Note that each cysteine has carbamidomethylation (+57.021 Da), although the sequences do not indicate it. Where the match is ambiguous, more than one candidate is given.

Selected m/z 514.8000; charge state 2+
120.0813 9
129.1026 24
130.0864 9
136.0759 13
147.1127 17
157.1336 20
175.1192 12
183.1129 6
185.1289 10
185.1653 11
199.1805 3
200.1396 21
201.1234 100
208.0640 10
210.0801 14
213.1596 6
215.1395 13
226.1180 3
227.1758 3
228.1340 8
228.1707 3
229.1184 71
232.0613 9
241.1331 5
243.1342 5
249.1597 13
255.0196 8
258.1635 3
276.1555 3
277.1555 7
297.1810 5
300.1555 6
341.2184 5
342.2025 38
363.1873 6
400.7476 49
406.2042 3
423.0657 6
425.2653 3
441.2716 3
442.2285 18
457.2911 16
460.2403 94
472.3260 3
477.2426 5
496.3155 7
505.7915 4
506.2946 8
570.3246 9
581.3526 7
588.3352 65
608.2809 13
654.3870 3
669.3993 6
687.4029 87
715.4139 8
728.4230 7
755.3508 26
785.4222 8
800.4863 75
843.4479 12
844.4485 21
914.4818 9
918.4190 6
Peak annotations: 147.1127 (y1) | 276.1555 (y2) | 363.1873 (y3) | 460.2403 (y4) | 588.3352 (y5) | 687.4029 (y6) | 800.4863 (y7) | 400.7476 (y7 2+) | 457.2911 (y8 2+) | 229.1184 (b2) | 342.2025 (b3) | 441.2716 (b4) | 129.1026 (y1-H2O) | 130.0864 (y1-NH3) | 442.2285 (y4-H2O) | 570.3246 (y5-H2O) | 669.3993 (y6-H2O) | 201.1234 (a2) | 506.2946 (precursor-NH3 2+) | 185.1653 (internal LV-CO) | 199.1805 (internal LL-CO) | 213.1596 (internal LV) | 227.1758 (internal LL) | 228.1707 (internal VK)
Assignment: N[+0.9840]LLVKPSEK
Probability correct: 90%
Runners-up: -
Modifications: deamidation on N1 | Mass error: -5.7 ppm | Bond coverage: 8 of 8 | Protein match: Platelet glycoprotein 4 (CD36, P16671) | Observed mass: 1027.585 Da

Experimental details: Organism(s): Homo sapiens. Fragmentation | HCD.